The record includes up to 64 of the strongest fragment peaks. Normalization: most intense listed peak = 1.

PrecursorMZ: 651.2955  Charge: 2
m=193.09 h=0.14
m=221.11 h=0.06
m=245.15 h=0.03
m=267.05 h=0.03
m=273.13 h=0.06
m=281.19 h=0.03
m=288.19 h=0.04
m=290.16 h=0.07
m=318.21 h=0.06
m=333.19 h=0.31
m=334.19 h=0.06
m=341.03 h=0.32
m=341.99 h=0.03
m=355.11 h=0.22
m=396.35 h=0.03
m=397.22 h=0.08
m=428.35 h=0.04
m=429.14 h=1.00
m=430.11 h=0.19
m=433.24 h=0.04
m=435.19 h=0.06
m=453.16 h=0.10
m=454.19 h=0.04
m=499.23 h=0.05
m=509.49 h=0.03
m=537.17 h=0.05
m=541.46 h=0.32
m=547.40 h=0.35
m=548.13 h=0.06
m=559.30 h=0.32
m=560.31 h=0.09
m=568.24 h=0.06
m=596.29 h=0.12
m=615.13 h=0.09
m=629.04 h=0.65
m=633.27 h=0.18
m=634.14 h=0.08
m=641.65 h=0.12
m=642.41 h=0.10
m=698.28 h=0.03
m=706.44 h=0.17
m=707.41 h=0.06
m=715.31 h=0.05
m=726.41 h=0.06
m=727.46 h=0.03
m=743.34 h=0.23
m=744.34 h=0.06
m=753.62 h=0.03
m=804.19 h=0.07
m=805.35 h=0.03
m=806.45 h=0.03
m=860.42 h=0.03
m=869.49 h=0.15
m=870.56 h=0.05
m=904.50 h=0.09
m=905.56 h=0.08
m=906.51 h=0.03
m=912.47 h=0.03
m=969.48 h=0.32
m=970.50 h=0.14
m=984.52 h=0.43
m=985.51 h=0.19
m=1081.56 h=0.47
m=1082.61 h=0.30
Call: (cam)-YPDYFPEWK
How sure: good
PTMs: carbamidomethylation on the N-terminus
Chemical formula: C65H80N12O17
Calculated monoisotopic mass: 1300.5764 Da
Mass error: +0.0 ppm
Explained intensity: 47%
Bonds covered: 6 of 8
From protein: Actin-like protein ARP9 (ARP9, Q05123)
Position in protein: 412-420
Organism: Saccharomyces cerevisiae
Marked peaks: 193.09 -> a1, 221.11 -> b1, 290.16 -> a2, 318.21 -> b2, 333.19 -> y2, 433.24 -> b3, 541.46 -> y8(2+), 559.30 -> y4, 560.31 -> y4 isotope, 596.29 -> b4, 706.44 -> y5, 707.41 -> y5 isotope, 715.31 -> a5, 743.34 -> b5, 744.34 -> b5 isotope, 869.49 -> y6, 870.56 -> y6 isotope, 969.48 -> b7, 970.50 -> b7 isotope, 984.52 -> y7, 985.51 -> y7 isotope, 1081.56 -> y8, 1082.61 -> y8 isotope

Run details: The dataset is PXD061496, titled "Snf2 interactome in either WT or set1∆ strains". Source organism: Saccharomyces cerevisiae. Recorded for this sample: material: Snf2-GFP affinity purification; extract: GFP nanobody pull-down, in-gel trypsin digest. The peptides result from digestion with trypsin. Spectra were acquired on Orbitrap Fusion. Low-resolution MS/MS; allow 0.5 m/z on fragment masses.